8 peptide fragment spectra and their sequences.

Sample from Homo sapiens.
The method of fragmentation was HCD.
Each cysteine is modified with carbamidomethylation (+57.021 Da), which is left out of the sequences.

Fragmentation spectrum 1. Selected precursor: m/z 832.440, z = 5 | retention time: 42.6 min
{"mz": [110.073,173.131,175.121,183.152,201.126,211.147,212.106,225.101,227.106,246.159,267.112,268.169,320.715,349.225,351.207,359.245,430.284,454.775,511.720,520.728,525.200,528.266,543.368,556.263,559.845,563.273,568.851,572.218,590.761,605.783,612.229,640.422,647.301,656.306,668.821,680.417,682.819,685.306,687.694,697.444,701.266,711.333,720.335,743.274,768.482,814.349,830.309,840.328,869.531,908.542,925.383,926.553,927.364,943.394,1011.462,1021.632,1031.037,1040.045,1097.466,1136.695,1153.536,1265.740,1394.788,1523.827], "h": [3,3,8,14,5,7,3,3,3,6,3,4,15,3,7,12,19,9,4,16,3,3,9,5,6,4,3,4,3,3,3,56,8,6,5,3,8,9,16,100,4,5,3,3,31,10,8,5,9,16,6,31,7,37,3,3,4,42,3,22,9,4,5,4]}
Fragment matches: 175.12 -> y(1) +R; 246.16 -> y(2) +A; 359.25 -> y(3) +L; 430.28 -> y(4) +A; 543.37 -> y(5) +L; 640.42 -> y(6) +P; 320.72 -> y(6)²⁺; 697.44 -> y(7) +G; 349.23 -> y(7)²⁺; 768.48 -> y(8) +A; 869.53 -> y(9) +T; 926.55 -> y(10) +G; 1136.70 -> y(12) +PL; 568.85 -> y(12)²⁺; 1265.74 -> y(13) +E; 1394.79 -> y(14) +E; 1523.83 -> y(15) +E; 1040.05 -> y(20)²⁺; 680.42 -> y(7)-NH3; 908.54 -> y(10)-H2O; 454.78 -> y(10)-H2O²⁺; 1021.63 -> y(11)-H2O; 559.85 -> y(12)-H2O²⁺; 1031.04 -> y(20)-H2O²⁺; 173.13 -> IS-CO internal; 183.15 -> PL-CO internal; 201.13 -> IS internal; 211.15 -> PL internal; 225.10 -> SH internal; 227.11 -> EP internal; 267.11 -> HE internal; 268.17 -> PLG internal; 525.20 -> HEEE internal; 110.07 -> immonium H
Proposed peptide: [Acetyl]-QVLEKEMKAQEQRLGIRISMSHEEEPLGTAGPLALAR [highly likely, 90%]
Mods: acetylation on the N-terminus | Elemental formula: C178H301N53O57S2 | Cleavages seen: 15 of 36 | Observed mass: 4157.164 Da | Stretches of unproven order: Q1-R17, I18-H22, P26-L27

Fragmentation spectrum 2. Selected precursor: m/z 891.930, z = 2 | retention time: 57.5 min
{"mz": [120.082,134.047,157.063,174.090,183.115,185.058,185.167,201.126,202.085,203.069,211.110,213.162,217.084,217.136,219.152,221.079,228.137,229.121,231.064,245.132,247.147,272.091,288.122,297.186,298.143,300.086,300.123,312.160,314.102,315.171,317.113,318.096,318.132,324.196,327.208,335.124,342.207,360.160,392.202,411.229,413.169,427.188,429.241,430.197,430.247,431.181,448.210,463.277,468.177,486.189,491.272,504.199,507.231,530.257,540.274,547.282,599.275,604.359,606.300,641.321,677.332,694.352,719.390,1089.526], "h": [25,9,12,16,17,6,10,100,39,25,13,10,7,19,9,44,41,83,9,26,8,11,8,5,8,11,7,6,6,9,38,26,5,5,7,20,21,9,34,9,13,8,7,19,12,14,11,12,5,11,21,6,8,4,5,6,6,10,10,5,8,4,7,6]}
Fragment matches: 134.05 -> y(1) +D; 221.08 -> y(2) +S; 335.12 -> y(3) +N; 448.21 -> y(4) +L; 547.28 -> y(5) +V; 694.35 -> y(6) +F; 229.12 -> b(2) +DL; 342.21 -> b(3) +L; 429.24 -> b(4) +S; 1089.53 -> b(10); 203.07 -> y(2)-H2O; 317.11 -> y(3)-H2O; 318.10 -> y(3)-NH3; 430.20 -> y(4)-H2O; 431.18 -> y(4)-NH3; 530.26 -> y(5)-NH3; 211.11 -> b(2)-H2O; 324.20 -> b(3)-H2O; 411.23 -> b(4)-H2O; 540.27 -> b(5)-H2O; 641.32 -> b(6)-H2O; 201.13 -> a(2); 174.09 -> NS-CO internal; 185.17 -> VL-CO internal; 202.09 -> NS internal; 213.16 -> VL internal; 217.08 -> SE internal; 217.14 -> PF-CO internal; 219.15 -> FV-CO internal; 228.14 -> LN internal; 245.13 -> PF internal; 247.15 -> FV internal; 288.12 -> TAD internal; 300.12 -> SET-H2O internal; 315.17 -> LNS internal; 318.13 -> SET internal; 327.21 -> VLN internal; 360.16 -> DPF internal; 392.20 -> PFF internal; 491.27 -> PFFV internal; 507.23 -> DPFF internal; 604.36 -> PFFVL internal; 120.08 -> immonium F
Proposed peptide: DLLSETADPFFVLNSD [almost certain, 99%]
Mods: none | Elemental formula: C80H119N17O29 | Cleavages seen: 9 of 15 | Observed mass: 1781.845 Da | Stretches of unproven order: D1-L2, E5-F10

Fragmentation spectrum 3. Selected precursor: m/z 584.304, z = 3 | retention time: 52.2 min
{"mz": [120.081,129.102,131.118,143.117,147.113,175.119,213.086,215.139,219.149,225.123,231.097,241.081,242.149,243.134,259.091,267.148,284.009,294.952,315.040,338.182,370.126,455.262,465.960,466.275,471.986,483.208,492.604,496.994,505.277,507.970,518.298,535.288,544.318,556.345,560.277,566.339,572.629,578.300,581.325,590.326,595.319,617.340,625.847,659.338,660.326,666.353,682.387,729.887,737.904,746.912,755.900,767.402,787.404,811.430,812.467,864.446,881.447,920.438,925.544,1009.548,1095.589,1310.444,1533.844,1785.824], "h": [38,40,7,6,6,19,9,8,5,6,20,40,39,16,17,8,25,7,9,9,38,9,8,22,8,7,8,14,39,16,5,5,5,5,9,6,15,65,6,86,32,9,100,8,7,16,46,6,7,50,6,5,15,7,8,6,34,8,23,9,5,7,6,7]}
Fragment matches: 175.12 -> y(1) +R; 338.18 -> y(2) +Y; 466.28 -> y(3) +K; 595.32 -> y(4) +E; 666.35 -> y(5) +A; 767.40 -> y(6) +T; 881.45 -> y(7) +N; 1009.55 -> y(8) +K; 505.28 -> y(8)²⁺; 590.33 -> y(10)²⁺ +GL; 625.85 -> y(11)²⁺ +A; 682.39 -> y(12)²⁺ +L; 455.26 -> y(12)³⁺; 746.91 -> y(13)²⁺ +E; 811.43 -> y(14)²⁺ +E; 259.09 -> b(2) +EE; 581.33 -> y(10)-H2O²⁺; 617.34 -> y(11)-NH3²⁺; 737.90 -> y(13)-H2O²⁺; 241.08 -> b(2)-H2O; 370.13 -> b(3)-H2O; 483.21 -> b(4)-H2O; 231.10 -> a(2); 578.30 -> prec-H2O³⁺; 215.14 -> EL-CO internal; 225.12 -> EL-H2O internal; 242.15 -> LAG internal; 243.13 -> EL internal
Proposed peptide: EEELAGLKNTAEKYR [almost certain, 99%]
Mods: none | Elemental formula: C75H123N21O27 | Cleavages seen: 13 of 14 | Observed mass: 1749.890 Da | Stretches of unproven order: G6-L7

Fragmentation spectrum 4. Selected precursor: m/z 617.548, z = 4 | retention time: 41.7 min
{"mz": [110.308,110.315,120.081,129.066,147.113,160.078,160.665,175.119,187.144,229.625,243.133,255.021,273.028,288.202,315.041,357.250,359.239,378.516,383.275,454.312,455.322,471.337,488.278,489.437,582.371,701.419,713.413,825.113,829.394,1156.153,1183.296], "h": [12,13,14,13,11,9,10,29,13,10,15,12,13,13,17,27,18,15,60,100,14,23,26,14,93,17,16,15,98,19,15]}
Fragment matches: 175.12 -> y(1) +R; 288.20 -> y(2) +L; 359.24 -> y(3) +A; 488.28 -> y(4) +E; 383.28 -> b(3) +RIL; 454.31 -> b(4) +A; 582.37 -> b(5) +Q; 713.41 -> b(6) +M; 120.08 -> immonium F
Proposed peptide: RILAQMTGTEFM[Oxidation]QDPDEEALR [highly likely, 85%]
Mods: oxidation on M12 | Elemental formula: C103H167N29O37S2 | Cleavages seen: 8 of 20 | Observed mass: 2466.163 Da | Stretches of unproven order: R1-L3, T7-E17

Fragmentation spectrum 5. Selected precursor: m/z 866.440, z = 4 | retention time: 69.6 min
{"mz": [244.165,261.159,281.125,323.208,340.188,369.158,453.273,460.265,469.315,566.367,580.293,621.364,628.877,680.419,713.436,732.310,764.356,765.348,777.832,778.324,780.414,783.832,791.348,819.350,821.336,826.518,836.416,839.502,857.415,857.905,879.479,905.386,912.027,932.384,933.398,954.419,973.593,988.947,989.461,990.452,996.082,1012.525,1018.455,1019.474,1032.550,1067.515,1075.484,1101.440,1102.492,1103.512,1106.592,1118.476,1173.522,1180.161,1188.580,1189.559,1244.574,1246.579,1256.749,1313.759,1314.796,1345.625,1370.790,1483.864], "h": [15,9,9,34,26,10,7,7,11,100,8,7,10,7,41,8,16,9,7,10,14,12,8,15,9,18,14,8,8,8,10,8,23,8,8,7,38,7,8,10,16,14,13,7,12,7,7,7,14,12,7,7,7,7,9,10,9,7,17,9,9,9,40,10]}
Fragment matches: 244.17 -> y(2) +PK; 469.32 -> y(4) +PK; 566.37 -> y(5) +P; 713.44 -> y(6) +F; 826.52 -> y(7) +L; 973.59 -> y(8) +F; 1256.75 -> y(11) +PSV; 628.88 -> y(11)²⁺; 1313.76 -> y(12) +G; 1370.79 -> y(13) +G; 1483.86 -> y(14) +L; 912.03 -> y(17)²⁺ +PEL; 996.08 -> y(19)²⁺ +PA; 1118.48 -> b(9); 990.45 -> b(17)²⁺; 1075.48 -> b(19)²⁺ +LG; 1101.44 -> b(9)-NH3; 261.16 -> FL internal; 323.21 -> PPK internal; 340.19 -> PEL internal; 453.27 -> PELL internal; 621.36 -> PAPELL internal
Proposed peptide: KSCDKTHTCPPCPAPELLGGPSVFLFPPKPK [highly likely, 90%]
Mods: only the fixed ones | Elemental formula: C156H244N40O43S3 | Cleavages seen: 13 of 30 | Observed mass: 3461.731 Da | Stretches of unproven order: K1-C9, P10-C12, P13-A14, P15-L17, P21-V23, P28-K29, P30-K31

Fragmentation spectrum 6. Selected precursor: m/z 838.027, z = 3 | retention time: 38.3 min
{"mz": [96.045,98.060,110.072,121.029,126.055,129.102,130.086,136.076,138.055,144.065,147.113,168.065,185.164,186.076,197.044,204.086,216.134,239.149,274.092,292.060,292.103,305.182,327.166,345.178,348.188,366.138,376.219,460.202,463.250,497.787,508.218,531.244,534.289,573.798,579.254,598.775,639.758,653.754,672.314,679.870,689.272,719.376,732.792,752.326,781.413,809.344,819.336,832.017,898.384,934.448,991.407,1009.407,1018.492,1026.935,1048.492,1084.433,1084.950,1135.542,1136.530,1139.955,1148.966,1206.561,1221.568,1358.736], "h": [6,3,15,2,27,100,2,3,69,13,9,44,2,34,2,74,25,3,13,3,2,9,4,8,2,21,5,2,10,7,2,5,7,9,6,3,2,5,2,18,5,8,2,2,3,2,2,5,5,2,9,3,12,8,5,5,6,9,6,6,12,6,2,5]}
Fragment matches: 147.11 -> y(1) +K; 305.18 -> y(3) +SA; 376.22 -> y(4) +A; 463.25 -> y(5) +S; 534.29 -> y(6) +A; 719.38 -> y(8) +GQ; 934.45 -> y(10) +SQ; 1048.49 -> y(11) +N; 1135.54 -> y(12) +S; 1206.56 -> y(13) +A; 672.31 -> y(14)²⁺ +H; 752.33 -> y(15)²⁺ +C; 898.38 -> y(17)²⁺ +YE; 991.41 -> y(19)²⁺ +GE; 1026.94 -> y(20)²⁺ +A; 1084.43 -> y(21)²⁺ +D; 1148.97 -> y(22)²⁺ +E; 216.13 -> b(2) +SK; 345.18 -> b(3) +E; 460.20 -> b(4) +D; 531.24 -> b(5) +A; 1009.41 -> b(9); 653.75 -> b(11)²⁺ +CH; 689.27 -> b(12)²⁺ +A; 732.79 -> b(13)²⁺ +S; 129.10 -> y(1)-H2O; 130.09 -> y(1)-NH3; 1139.96 -> y(22)-H2O²⁺; 327.17 -> b(3)-H2O; 832.02 -> prec-H2O³⁺; 110.07 -> immonium H; 136.08 -> immonium Y
Proposed peptide: SKEDAGEYECHASNSQGQASASAK [almost certain, 99%]
Mods: only the fixed ones | Elemental formula: C99H154N32O43S | Cleavages seen: 17 of 23 | Observed mass: 2511.059 Da | Stretches of unproven order: S1-K2, G6-E7, Y8-E9, S15-Q16, G17-Q18, S22-A23

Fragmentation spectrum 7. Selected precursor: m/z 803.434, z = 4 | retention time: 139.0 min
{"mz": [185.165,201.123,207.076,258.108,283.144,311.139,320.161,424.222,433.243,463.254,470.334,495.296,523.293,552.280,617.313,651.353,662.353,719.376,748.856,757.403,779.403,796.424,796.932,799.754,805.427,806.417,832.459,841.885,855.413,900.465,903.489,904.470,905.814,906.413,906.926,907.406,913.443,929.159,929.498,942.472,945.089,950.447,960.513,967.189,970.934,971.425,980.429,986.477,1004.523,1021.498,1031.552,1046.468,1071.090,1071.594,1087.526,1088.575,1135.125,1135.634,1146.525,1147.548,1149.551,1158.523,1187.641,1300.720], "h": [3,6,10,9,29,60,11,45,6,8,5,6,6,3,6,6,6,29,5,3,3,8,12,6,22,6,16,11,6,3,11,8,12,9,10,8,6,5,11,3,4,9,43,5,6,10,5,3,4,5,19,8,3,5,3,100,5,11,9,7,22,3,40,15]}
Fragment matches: 662.35 -> y(5); 719.38 -> y(6) +G; 832.46 -> y(7) +I; 903.49 -> y(8) +A; 960.51 -> y(9) +G; 1031.55 -> y(10) +A; 1088.58 -> y(11) +G; 1187.64 -> y(12) +V; 1300.72 -> y(13) +L; 796.93 -> y(15)-H2O²⁺; 424.22 -> YFL internal; 523.29 -> YFLV internal
Proposed peptide: [Acetyl]-VFGSDLQEKLGKQKYFLVGAGAIGCELLK [highly likely, 90%]
Mods: acetylation on the N-terminus | Elemental formula: C147H236N36O42S | Cleavages seen: 9 of 28 | Observed mass: 3209.707 Da | Stretches of unproven order: V1-F16, C25-K29

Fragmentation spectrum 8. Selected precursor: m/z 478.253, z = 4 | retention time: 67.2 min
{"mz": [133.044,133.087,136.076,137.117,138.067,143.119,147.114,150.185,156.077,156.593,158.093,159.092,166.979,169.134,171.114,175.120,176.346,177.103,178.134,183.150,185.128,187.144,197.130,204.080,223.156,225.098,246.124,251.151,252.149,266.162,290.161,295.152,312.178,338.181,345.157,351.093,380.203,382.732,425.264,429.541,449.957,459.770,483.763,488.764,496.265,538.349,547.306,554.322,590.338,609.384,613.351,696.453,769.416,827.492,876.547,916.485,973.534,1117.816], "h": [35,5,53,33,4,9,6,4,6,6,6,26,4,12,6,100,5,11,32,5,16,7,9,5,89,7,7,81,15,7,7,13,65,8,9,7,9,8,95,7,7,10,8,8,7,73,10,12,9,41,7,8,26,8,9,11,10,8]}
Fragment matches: 175.12 -> y(1) +R; 312.18 -> y(2) +H; 156.59 -> y(2)²⁺; 425.26 -> y(3) +I; 538.35 -> y(4) +L; 609.38 -> y(5) +A; 769.42 -> y(6) +C; 916.49 -> y(7) +F; 251.15 -> b(2) +HI; 338.18 -> b(3) +S; 158.09 -> y(1)-NH3; 295.15 -> y(2)-NH3; 223.16 -> a(2); 143.12 -> GL-CO internal; 171.11 -> GL internal; 185.13 -> AL internal; 133.04 -> immonium C(cam); 159.09 -> immonium W
Proposed peptide: HISWKDGLGFCALIHR [almost certain, 99%]
Mods: only the fixed ones | Elemental formula: C87H132N26O21S | Cleavages seen: 9 of 15 | Observed mass: 1908.983 Da | Stretches of unproven order: H1-I2, W4-G9